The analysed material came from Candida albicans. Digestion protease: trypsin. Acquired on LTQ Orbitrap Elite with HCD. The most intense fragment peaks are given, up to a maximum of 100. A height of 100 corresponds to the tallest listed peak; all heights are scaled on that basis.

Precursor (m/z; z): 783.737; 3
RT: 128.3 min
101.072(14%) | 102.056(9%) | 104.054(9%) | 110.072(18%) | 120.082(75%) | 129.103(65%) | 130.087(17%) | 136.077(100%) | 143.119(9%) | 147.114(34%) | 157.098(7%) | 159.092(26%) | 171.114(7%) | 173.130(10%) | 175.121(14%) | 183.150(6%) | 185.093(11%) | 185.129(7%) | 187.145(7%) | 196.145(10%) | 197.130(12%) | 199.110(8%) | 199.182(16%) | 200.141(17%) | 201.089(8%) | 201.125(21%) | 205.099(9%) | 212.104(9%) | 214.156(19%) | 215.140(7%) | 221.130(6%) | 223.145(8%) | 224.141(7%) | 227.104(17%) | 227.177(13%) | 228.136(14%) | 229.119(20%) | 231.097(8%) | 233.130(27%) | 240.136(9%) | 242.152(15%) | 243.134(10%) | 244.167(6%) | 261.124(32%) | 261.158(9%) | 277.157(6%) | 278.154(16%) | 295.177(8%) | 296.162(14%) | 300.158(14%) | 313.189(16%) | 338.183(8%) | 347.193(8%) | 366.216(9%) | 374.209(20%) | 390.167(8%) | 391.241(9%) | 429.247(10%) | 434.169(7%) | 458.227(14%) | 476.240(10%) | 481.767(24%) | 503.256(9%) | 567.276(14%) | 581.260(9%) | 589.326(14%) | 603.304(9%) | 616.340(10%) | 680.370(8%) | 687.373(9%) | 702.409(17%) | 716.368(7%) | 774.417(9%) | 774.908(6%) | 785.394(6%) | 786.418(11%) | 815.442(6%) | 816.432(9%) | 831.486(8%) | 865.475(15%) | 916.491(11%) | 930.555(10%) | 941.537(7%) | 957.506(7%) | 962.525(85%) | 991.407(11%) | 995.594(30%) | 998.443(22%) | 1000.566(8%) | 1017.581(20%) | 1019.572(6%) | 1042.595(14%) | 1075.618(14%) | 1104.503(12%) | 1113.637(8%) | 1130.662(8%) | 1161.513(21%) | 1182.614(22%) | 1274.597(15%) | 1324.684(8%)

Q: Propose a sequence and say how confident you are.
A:
#1 AVKPEEDDNYLIPYILEAEK: very high

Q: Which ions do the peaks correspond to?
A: 102.056 = imm E, 129.103 = y1-H2O, 130.087 = y1-NH3, 136.077 = imm Y, 143.119 = a2, 147.114 = y1, 171.114 = b2, 347.193 = y3, 374.209 = int. IPY, 458.227 = y4-H2O, 476.240 = y4, 481.767 = y8++, 581.260 = b10++, 589.326 = y5, 616.340 = int. PYILE, 687.373 = int. PYILEA, 702.409 = y6, 865.475 = y7, 962.525 = y8, 998.443 = b9, 1075.618 = y9, 1161.513 = b10, 1274.597 = b11

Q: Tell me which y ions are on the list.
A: y1, y3, y4, y5, y6, y7, y8 and y9.

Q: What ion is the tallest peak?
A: Ion: imm Y. m/z: 136.077. Corresponds to the immonium ion of tyrosine.